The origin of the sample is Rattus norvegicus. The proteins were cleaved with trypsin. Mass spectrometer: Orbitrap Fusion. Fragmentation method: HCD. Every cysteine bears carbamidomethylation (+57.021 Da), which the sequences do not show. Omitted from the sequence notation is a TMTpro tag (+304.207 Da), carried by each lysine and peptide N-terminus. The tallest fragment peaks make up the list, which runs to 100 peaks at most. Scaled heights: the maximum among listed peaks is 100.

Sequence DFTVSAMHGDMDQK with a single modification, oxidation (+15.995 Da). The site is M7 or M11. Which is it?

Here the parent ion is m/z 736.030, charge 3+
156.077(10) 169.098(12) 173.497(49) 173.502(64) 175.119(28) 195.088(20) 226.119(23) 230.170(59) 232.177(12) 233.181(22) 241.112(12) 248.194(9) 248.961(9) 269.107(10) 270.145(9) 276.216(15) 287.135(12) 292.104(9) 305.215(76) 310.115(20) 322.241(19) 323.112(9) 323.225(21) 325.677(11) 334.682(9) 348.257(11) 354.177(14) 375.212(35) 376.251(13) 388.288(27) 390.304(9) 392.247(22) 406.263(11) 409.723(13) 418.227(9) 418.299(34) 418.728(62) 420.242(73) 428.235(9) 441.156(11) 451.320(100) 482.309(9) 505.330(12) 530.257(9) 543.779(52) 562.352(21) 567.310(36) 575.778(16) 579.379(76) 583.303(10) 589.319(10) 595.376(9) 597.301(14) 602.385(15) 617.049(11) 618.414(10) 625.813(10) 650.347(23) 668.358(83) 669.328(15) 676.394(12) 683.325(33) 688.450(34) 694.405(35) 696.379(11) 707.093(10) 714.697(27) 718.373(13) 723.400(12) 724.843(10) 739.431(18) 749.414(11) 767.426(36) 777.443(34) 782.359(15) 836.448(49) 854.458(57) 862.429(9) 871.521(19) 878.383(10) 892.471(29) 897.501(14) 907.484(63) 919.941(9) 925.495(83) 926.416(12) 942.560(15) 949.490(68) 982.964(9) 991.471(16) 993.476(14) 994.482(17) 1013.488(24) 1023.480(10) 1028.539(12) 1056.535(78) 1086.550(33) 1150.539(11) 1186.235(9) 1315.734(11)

So it is M11: DFTVSAMHGDM[+15.9949]DQK. There is a fit between b(10)++ at 683.325, y(6) at 1013.488 and b(7) at 1056.535 and M11, and none between b(10)++ at 683.325, y(6) at 1013.488 and b(7) at 1056.535 and M7.

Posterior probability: 99%
Peak assignments:
y(1) 451.32
b(6) 925.50
b(3) 668.36
b(7) 1056.54
y(2) 579.38
intact tag 305.22
b(1) 420.24
y(6)-CH4SO 949.49
b(6)-H2O 907.48
b(5) 854.46
y(7)-CH4SO++ 543.78
b(5)-H2O 836.45
b(4) 767.43
b(2) 567.31
y(3) 694.41
y(4)-CH4SO 777.44
b(10)++ 683.33
y(7)-CH4SO 1086.55
y(5)-CH4SO 892.47
p-CH4SO+++ 714.70
y(6) 1013.49
b(3)-H2O 650.35
a(1) 392.25
y(2)-NH3 562.35
HGD internal 310.12
HG internal 195.09
a(4) 739.43
y(7)++ 575.78
b(8)++ 597.30
a(6) 897.50
a(7) 1028.54
MH-CO internal 241.11
y(3)-H2O 676.39
b(4)-H2O 749.41
y(7) 1150.54
MHGD internal 441.16
b(13)++ 878.38
b(9)++ 625.81
MH internal 269.11